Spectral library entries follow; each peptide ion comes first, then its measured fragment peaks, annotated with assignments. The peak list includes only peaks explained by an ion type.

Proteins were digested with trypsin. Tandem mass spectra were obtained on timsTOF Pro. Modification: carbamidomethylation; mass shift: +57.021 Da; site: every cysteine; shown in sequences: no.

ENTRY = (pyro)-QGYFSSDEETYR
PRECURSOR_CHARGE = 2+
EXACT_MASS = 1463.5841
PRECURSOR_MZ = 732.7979
304.13  828 a(3) | 332.12  298 b(3) | 338.18  269 y(2) |
439.23  935 y(3) | 441.68  167 y(7)-NH3++ | 451.20  1144 a(4) |
479.19  1027 b(4) | 538.23  425 a(5) | 548.21  361 b(5)-H2O |
550.26  345 y(4)-H2O | 566.22  1499 b(5) | 568.27  1804 y(4) |
635.25  388 b(6)-H2O | 639.76  214 y(10)-H2O++ | 679.30  185 y(5)-H2O |
697.31  2556 y(5) | 723.80  512 parent-H2O++ | 794.33  191 y(6)-H2O |
812.34  3850 y(6) | 881.37  726 y(7)-H2O | 899.37  7363 y(7) |
968.39  891 y(8)-H2O | 986.40  10000 y(8) | 1115.46  908 y(9)-H2O |
1133.47  739 y(9)
P(correct): 0.99